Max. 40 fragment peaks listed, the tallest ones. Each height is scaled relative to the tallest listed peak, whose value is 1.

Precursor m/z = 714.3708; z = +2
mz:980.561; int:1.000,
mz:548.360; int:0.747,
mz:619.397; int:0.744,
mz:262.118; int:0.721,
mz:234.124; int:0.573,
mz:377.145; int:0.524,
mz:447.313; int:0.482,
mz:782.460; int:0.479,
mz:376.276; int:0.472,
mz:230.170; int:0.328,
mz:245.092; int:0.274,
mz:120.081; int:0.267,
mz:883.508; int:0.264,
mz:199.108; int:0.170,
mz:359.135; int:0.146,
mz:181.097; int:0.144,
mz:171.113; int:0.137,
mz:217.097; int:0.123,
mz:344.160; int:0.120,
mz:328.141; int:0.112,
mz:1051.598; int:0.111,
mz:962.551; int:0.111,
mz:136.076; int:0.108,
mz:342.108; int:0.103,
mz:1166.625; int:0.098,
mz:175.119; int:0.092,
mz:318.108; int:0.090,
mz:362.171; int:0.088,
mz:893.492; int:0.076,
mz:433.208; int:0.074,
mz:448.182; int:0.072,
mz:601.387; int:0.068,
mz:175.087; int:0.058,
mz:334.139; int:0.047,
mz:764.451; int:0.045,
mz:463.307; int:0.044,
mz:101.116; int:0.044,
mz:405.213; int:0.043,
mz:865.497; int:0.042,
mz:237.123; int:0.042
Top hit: NFDAPTYATAK[TMT6plex] (99%)
PTMs: a TMT 6/10/11-plex tag on K11
Elemental formula: C62[13C]4H99N14[15N]O20
Monoisotopic mass: 1426.7295 Da
Precursor mass error: -1.7 ppm
Matched intensity: 91%
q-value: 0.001
Protein match: 2,3-bisphosphoglycerate-independent phosphoglycerate mutase (gpmI, P64269)
Species: Staphylococcus aureus
Order not shown by the fragments: N1-F2
Peak labels: 376.276 is y1, 447.313 is y2, 548.360 is y3, 619.397 is y4, 782.460 is y5, 883.508 is y6, 980.561 is y7, 1051.598 is y8, 1166.625 is y9, 262.118 is b2, 377.145 is b3, 448.182 is b4, 601.387 is y4-18, 764.451 is y5-18, 865.497 is y6-18, 962.551 is y7-18, 245.092 is b2-17, 359.135 is b3-18, 234.124 is a2, 171.113 is PT-28 internal, 181.097 is PT-18 internal, 199.108 is PT internal, 334.139 is FDA internal, 344.160 is PTY-18 internal, 362.171 is PTY internal, 433.208 is APTY internal, 120.081 is F immonium, 136.076 is Y immonium, 230.170 is whole tag

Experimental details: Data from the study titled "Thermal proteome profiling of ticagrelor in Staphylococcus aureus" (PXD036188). Sampled organism(s): Staphylococcus aureus. The sample: tmt mix: ticagrelor doses and temperatures (2D thermal proteome profiling). Cleavage enzyme: trypsin. Note that the instrument was Q Exactive.